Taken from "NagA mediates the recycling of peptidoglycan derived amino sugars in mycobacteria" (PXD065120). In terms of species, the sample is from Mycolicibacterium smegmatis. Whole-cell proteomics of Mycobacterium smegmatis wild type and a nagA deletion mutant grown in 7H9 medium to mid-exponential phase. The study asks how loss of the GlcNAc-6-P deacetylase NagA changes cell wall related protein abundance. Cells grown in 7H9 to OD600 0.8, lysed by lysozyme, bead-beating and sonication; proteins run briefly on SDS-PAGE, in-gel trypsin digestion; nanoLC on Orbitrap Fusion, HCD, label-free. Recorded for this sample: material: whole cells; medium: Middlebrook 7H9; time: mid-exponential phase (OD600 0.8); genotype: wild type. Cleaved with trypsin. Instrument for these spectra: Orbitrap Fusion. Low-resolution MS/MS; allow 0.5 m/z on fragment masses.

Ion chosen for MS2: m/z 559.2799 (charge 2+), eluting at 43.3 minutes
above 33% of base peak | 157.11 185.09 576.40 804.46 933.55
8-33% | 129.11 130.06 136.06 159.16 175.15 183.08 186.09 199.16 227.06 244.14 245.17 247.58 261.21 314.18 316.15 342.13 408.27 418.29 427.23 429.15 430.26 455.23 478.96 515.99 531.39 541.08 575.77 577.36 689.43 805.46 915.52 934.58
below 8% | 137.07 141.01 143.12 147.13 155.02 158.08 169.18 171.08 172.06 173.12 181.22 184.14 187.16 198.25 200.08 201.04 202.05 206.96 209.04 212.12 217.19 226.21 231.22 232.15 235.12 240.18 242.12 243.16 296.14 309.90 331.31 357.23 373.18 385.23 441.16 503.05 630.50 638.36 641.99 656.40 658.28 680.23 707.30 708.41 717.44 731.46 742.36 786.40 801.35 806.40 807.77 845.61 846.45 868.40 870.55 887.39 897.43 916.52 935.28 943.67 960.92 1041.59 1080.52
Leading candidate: SPEDIPAFNK
ID confidence: 0.99
Formula: C50H76N12O17 | Calculated mass: 1116.5451 Da | Share of listed intensity explained: 49% | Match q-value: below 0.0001
Fragment annotation: 129.11 (y1-H2O+); 147.13 (y1+); 157.11 (a2+); 185.09 (b2+); 243.16 (y2-H2O+); 244.14 (y2-NH3+); 261.21 (y2+); 296.14 (b3-H2O+); 314.18 (b3+); 408.27 (y3+); 429.15 (b4+); 430.26 (b4+ isotope); 515.99 (y9++); 576.40 (y5+); 577.36 (y5+ isotope); 689.43 (y6+); 786.40 (y7-H2O+); 804.46 (y7+); 805.46 (y7+ isotope); 915.52 (y8-H2O+); 933.55 (y8+); 934.58 (y8+ isotope)